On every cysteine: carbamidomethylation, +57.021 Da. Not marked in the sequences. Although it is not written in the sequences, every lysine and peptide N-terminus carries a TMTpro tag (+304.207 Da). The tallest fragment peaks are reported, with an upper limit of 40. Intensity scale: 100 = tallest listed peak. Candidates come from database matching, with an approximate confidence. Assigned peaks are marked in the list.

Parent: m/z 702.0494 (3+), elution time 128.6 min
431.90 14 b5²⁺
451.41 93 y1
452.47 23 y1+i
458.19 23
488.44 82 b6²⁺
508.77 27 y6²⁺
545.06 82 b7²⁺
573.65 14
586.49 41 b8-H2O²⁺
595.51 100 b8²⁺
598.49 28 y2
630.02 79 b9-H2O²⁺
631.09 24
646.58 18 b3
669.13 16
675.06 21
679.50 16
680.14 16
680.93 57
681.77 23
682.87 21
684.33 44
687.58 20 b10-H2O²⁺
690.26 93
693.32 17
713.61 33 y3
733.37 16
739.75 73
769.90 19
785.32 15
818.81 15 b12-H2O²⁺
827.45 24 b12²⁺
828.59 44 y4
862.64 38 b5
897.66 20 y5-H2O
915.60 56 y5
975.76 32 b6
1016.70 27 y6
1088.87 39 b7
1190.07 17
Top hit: DIISELLTSDDM[Oxidation]K
Posterior probability: 99%
Mods: oxidation on M12 | Calculated mass: 2103.1266 Da | Error: -0.1 ppm | Explained intensity: 64% | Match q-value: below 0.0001 | Species: Homo sapiens

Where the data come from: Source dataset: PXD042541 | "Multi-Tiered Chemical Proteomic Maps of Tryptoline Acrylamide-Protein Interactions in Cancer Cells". Taxonomy: Homo sapiens. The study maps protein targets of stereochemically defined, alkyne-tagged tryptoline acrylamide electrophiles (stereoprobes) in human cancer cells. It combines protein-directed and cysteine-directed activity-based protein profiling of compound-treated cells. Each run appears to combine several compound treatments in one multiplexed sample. Recorded for this sample: strain: Ramos; material: cells. Enzymatic digestion was performed using trypsin. Which fragmentation method? CID. Fragments were measured at unit resolution, so match them within 0.5 m/z.